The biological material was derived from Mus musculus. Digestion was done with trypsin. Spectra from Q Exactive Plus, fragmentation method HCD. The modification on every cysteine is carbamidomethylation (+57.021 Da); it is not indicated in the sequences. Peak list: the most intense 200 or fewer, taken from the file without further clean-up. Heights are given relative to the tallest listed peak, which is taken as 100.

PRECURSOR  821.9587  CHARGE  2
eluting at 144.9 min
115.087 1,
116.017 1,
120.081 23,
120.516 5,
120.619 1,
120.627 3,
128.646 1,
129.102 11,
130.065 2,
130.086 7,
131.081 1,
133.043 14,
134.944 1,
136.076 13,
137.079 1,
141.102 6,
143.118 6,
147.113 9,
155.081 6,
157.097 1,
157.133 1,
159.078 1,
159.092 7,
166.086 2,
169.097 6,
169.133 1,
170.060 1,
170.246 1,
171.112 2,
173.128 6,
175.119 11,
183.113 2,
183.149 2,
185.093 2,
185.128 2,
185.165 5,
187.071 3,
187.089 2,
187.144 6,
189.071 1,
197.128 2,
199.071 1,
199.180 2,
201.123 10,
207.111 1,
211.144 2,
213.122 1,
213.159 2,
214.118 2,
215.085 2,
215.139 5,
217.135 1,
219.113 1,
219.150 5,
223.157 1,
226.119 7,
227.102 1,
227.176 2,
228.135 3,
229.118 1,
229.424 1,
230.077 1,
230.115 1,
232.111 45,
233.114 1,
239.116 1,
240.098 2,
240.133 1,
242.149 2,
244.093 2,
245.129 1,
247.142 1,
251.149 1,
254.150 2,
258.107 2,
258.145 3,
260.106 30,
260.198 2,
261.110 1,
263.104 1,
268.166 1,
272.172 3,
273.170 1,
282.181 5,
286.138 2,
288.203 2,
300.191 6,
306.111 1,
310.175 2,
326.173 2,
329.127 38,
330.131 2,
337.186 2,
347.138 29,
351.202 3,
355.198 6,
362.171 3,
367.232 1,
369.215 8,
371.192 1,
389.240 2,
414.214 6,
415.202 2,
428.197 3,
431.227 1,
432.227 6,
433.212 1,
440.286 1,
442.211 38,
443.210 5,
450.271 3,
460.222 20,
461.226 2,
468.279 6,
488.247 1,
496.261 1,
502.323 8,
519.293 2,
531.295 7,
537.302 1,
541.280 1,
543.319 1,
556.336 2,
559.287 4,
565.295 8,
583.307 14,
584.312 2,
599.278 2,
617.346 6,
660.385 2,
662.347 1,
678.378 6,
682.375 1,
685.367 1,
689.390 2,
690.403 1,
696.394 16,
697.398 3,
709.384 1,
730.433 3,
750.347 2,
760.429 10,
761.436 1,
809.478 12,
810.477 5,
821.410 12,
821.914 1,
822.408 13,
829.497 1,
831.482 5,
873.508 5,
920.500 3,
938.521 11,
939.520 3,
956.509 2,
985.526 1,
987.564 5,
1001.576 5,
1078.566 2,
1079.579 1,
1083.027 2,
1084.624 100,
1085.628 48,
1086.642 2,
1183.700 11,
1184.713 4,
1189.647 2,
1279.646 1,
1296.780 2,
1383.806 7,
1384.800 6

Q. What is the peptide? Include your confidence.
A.
#1 CVSLVPGVTLDLIEK - 0.99

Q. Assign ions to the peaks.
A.
129.102	y1-H2O
130.086	y1-NH3
133.043	a1
147.113	y1
155.081	internal PG
157.097	internal GV
169.133	internal VP-CO
173.128	internal SL-CO
183.113	internal SL-H2O
185.165	internal LV-CO
187.144	internal TL-CO
197.128	internal VP
199.180	internal LI-CO
201.123	internal SL
213.159	internal LV
215.139	internal TL
227.176	internal LI
229.118	internal LD
232.111	a2
233.114	a2 13C
254.150	internal VPG
258.145	y2-H2O
260.106	b2
261.110	b2 13C
282.181	internal VSL-H2O
300.191	internal VSL
329.127	b3-H2O
330.131	b3-H2O 13C
347.138	b3
355.198	internal PGVT
367.232	internal LVPG
389.240	y3
432.227	a4
442.211	b4-H2O
443.210	b4-H2O 13C
460.222	b4
461.226	b4 13C
468.279	internal PGVTL
502.323	y4
531.295	a5
541.280	b5-H2O
559.287	b5
583.307	internal PGVTLD
584.312	internal PGVTLD 13C
617.346	y5
730.433	y6
831.482	y7
987.564	y9
1084.624	y10
1085.628	y10 13C
1183.700	y11
1184.713	y11 13C
1296.780	y12
1383.806	y13
1384.800	y13 13C

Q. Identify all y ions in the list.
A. y1, y3, y4, y5, y6, y7, y9, y10, y11, y12 and y13.